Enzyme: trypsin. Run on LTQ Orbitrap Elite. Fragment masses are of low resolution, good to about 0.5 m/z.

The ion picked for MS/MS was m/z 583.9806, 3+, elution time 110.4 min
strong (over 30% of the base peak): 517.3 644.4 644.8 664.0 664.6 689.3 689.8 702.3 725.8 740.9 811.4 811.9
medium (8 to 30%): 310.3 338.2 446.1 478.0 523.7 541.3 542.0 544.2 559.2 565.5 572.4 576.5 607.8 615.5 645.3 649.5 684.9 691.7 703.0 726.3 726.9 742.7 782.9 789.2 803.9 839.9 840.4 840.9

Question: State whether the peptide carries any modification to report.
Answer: Negative.

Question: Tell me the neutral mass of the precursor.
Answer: Applying (m/z − 1.00728) × 3 yields 1748.920 Da.

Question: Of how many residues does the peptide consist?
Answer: Its length is 17 residues.

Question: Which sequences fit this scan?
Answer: AGGNYLSSLLVGSEARR
Chance of being right: 99%

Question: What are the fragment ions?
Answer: y6^2+ = 338.2 | y10^2+ = 544.2 | y12^2+ = 644.4 | y13^2+ = 725.8 | y14^2+ = 782.9 | y15^2+ = 811.4 | y16^2+ = 839.9 | b5-NH3 = 446.1 | b6-NH3 = 559.2

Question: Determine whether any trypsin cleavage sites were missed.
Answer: No cut occurred after R16, so the count is 1.